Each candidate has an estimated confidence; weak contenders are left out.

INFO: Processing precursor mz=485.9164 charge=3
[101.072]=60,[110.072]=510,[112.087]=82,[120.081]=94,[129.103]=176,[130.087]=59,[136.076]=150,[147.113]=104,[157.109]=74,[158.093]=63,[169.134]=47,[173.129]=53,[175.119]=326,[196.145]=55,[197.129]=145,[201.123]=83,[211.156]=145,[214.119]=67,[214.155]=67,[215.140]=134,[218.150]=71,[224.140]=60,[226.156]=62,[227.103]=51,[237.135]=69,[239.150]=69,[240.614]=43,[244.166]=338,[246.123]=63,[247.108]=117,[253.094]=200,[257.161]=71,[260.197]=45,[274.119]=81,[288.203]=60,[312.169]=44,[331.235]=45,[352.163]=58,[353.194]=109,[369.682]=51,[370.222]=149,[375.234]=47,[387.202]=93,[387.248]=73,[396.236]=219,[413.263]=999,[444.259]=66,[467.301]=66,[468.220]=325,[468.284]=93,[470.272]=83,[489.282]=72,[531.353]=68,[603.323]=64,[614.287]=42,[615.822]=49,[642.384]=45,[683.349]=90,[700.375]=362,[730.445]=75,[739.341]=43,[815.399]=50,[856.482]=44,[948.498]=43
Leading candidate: QYLVHDPNNSLR - 99%
Mods: none | Mass error: +0.5 ppm | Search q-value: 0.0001 | Protein match: Small ribosomal subunit protein uS17m (mrps17, Q7S4E0) | Protein positions: 55-66 | Species: Neurospora crassa | Neutral mass: 1454.727 Da
Matched peaks: 175.12 (y(1)+) | 288.20 (y(2)+) | 375.23 (y(3)+) | 489.28 (y(4)+) | 603.32 (y(5)+) | 700.38 (y(6)+) | 815.40 (y(7)+) | 157.11 (y(1)-H2O+) | 158.09 (y(1)-NH3+) | 683.35 (y(6)-NH3+) | 468.22 (y(8)-NH3++) | 274.12 (b(2)-H2O+) | 387.20 (b(3)-H2O+) | 312.17 (b(5)-H2O++) | 739.34 (b(6)-NH3+) | 369.68 (b(6)-H2O++) | 101.07 (a(1)+) | 352.16 (VHD internal) | 110.07 (imm H) | 112.09 (imm R-NH3) | 136.08 (imm Y)

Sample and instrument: Sample species: Neurospora crassa. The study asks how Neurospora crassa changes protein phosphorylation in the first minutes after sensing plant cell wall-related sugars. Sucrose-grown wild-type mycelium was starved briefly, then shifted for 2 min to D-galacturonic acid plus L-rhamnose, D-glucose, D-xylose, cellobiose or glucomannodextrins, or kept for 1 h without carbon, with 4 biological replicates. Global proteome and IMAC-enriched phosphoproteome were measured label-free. Protease: trypsin. Data acquired on Q Exactive.